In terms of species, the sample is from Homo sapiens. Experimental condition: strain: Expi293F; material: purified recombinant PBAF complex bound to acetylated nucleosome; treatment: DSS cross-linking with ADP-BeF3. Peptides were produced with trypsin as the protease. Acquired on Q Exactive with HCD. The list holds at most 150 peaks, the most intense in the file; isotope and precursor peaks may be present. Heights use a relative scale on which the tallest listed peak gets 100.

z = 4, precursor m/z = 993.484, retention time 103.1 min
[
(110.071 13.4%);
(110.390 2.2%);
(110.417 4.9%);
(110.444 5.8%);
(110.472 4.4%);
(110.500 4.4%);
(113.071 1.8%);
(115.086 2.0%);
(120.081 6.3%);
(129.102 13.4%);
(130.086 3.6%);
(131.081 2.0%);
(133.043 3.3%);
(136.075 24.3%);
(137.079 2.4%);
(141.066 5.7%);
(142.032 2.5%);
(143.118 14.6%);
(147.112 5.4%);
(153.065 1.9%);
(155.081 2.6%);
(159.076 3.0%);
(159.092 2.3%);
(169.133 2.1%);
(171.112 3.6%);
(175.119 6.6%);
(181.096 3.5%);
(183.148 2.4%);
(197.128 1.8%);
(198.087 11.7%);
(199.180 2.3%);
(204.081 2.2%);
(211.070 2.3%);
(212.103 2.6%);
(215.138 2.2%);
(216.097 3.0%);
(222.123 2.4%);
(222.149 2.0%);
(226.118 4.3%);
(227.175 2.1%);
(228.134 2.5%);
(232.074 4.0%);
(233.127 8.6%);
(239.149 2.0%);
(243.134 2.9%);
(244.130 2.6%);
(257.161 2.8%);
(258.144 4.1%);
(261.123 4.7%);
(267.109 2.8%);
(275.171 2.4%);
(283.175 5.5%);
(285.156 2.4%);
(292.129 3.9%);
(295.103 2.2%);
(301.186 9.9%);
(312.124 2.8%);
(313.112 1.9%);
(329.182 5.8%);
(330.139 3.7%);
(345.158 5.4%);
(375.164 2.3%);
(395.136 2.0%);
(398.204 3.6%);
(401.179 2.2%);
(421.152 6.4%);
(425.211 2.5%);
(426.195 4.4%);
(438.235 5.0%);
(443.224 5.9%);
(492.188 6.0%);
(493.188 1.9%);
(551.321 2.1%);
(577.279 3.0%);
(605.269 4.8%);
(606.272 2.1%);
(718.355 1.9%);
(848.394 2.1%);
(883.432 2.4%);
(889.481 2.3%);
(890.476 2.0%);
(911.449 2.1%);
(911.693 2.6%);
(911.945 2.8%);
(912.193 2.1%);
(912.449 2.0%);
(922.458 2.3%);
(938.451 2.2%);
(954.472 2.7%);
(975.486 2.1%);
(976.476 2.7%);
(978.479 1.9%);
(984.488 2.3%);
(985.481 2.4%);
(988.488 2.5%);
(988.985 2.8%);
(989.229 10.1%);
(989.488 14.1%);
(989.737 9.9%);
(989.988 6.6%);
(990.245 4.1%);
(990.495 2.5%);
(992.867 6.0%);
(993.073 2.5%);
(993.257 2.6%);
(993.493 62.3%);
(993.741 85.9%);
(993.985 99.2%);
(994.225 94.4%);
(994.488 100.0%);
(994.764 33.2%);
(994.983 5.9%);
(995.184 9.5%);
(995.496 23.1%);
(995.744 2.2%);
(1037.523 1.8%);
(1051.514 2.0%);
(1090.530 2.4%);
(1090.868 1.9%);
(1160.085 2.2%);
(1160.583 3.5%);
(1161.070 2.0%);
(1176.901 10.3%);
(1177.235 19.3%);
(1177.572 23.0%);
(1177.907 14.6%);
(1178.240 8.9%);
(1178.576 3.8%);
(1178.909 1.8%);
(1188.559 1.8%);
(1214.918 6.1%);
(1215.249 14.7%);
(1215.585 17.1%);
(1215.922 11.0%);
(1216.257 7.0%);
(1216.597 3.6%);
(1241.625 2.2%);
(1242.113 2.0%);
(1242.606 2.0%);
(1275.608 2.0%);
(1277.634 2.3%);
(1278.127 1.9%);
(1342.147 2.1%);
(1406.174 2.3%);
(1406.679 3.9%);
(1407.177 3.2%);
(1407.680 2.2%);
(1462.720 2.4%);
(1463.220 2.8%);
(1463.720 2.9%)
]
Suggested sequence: GTGINPYC(cam)ALIEEAYGLDKIEFLQSHENQEIYQK (highly likely, 90%)
Elemental formula: C177H268N44O58S; Theoretical neutral mass: 3969.9095 Da; Bond coverage: 16 of 33; Species: Homo sapiens; Precursor neutral mass: 3969.907 Da
Identified fragments: 110.071 (immonium H), 120.081 (immonium F), 129.102 (y1-H2O), 130.086 (y1-NH3), 131.081 (a2), 133.043 (immonium C(cam)), 136.075 (immonium Y), 137.079 (immonium Y 13C), 141.066 (b2-H2O), 147.112 (y1), 159.076 (b2), 198.087 (b3-H2O), 216.097 (b3), 257.161 (y2-H2O), 258.144 (y2-NH3), 275.171 (y2), 285.156 (internal GIN), 292.129 (internal AYG), 301.186 (a4), 329.182 (b4), 345.158 (internal C(cam)AL), 375.164 (internal NPY), 395.136 (internal YC(cam)A), 421.152 (internal PYC(cam)), 425.211 (b5-H2O), 426.195 (b5-NH3), 438.235 (y3), 443.224 (b5), 492.188 (internal PYC(cam)A), 493.188 (internal PYC(cam)A 13C), 551.321 (y4), 718.355 (internal PYC(cam)ALI), 922.458 (y7), 975.486 (y24³⁺), 989.229 (precursor-NH3⁴⁺), 989.488 (precursor-NH3⁴⁺ 13C), 989.737 (precursor-NH3⁴⁺ 13C2), 989.988 (precursor-NH3⁴⁺ 13C3), 1051.514 (y8), 1160.085 (y19²⁺), 1160.583 (b11), 1176.901 (y29³⁺), 1177.235 (y29³⁺ 13C), 1177.572 (y29³⁺ 13C2), 1177.907 (y29³⁺ 13C3), 1188.559 (y9), 1214.918 (y30³⁺), 1215.249 (y30³⁺ 13C), 1215.585 (y30³⁺ 13C2), 1215.922 (y30³⁺ 13C3), 1241.625 (y20²⁺), 1275.608 (y10), 1406.174 (y23²⁺), 1406.679 (y23²⁺ 13C), 1407.177 (y23²⁺ 13C2), 1407.680 (y23²⁺ 13C3), 1462.720 (y24²⁺), 1463.220 (y24²⁺ 13C), 1463.720 (y24²⁺ 13C2)